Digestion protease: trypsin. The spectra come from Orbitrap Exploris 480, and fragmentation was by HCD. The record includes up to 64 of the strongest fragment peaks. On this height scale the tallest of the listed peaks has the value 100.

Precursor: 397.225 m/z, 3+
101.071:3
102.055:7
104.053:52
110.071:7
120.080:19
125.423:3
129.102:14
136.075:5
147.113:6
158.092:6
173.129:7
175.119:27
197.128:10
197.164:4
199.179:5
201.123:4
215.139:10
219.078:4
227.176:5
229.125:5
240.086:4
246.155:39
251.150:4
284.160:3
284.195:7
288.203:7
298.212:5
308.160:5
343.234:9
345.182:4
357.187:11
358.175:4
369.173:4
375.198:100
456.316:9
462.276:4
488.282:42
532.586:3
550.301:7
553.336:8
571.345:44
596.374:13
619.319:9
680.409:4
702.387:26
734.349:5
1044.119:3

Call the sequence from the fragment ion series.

With a charge of 3+, the precursor at m/z 397.225 amounts to 1188.653 Da as a neutral molecule.

The y ladder begins at 19.018 (water plus a proton) and is read from the C-terminus:
y1 175.119: +156.101 = R
y2 246.155: +71.036 = A
y3 375.198: +129.043 = E
y4 488.282: +113.084 = L/I
y5 619.319: +131.037 = M
y6 734.349: +115.030 = D
Last y ion to whole peptide (MH+): 455.31 = residues not identified by this step

b-ion series, N-terminus onward, starting at 1.007 (a proton):
b? 343.234: +342.227 = residues not identified by this step
b? 456.316: +113.082 = L/I
b? 571.345: +115.029 = D
b? 702.387: +131.042 = M

Together the steps give {342.227}LDMLEAR, with each open stretch written as its mass. I and L are not distinguished.

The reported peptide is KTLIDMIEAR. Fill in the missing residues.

The gap of 342.227 is KTL, calculated 342.227.
Calculated mass 1188.654 Da; observed 1188.653 Da.

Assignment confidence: very strong, 99%
Peak labels: y3+ = 375.198, imm(M) = 104.053, b5+ = 571.345, y4+ = 488.282, y2+ = 246.155, y1+ = 175.119, b6+ = 702.387, y3-H2O+ = 357.187, int(TL-H2O) = 197.128, int(TL) = 215.139, b4+ = 456.316, y5+ = 619.319, b3+ = 343.234, b5-H2O+ = 553.336, imm(E) = 102.055, y1-NH3+ = 158.092, y6+ = 734.349, int(LI) = 227.176, int(LI-CO) = 199.179, y3-NH3+ = 358.175